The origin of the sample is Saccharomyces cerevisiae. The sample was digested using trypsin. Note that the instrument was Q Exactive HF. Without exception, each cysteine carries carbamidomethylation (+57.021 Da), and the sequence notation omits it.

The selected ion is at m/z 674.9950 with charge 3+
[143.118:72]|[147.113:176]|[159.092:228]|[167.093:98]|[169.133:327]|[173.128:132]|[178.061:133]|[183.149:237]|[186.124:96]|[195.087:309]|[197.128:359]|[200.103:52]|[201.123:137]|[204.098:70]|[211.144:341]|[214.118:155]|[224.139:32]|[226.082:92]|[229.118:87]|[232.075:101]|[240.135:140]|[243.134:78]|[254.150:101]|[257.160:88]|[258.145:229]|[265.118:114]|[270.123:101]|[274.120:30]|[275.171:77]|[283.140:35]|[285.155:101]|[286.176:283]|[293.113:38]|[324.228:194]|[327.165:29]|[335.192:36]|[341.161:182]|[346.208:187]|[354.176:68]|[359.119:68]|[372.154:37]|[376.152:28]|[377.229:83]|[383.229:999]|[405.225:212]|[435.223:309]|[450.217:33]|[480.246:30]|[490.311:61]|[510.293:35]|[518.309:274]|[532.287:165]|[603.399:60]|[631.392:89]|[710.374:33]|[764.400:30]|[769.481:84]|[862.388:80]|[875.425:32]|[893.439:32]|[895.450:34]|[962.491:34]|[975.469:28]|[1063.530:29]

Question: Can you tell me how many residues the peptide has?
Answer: Peptide length = 17 residues.

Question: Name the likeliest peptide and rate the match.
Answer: GHPIIICNENDEVWAQK (confidence 99%)

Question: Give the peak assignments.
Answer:
| m/z | ion |
|---|---|
| 147.113 | y1 |
| 159.092 | imm(W) |
| 167.093 | a2 |
| 195.087 | b2 |
| 257.160 | y2-H2O |
| 258.145 | y2-NH3 |
| 275.171 | y2 |
| 324.228 | int PII |
| 346.208 | y3 |
| 359.119 | int END |
| 377.229 | a4 |
| 405.225 | b4 |
| 490.311 | a5 |
| 518.309 | b5 |
| 532.287 | y4 |
| 603.399 | a6 |
| 631.392 | b6 |
| 875.425 | y7 |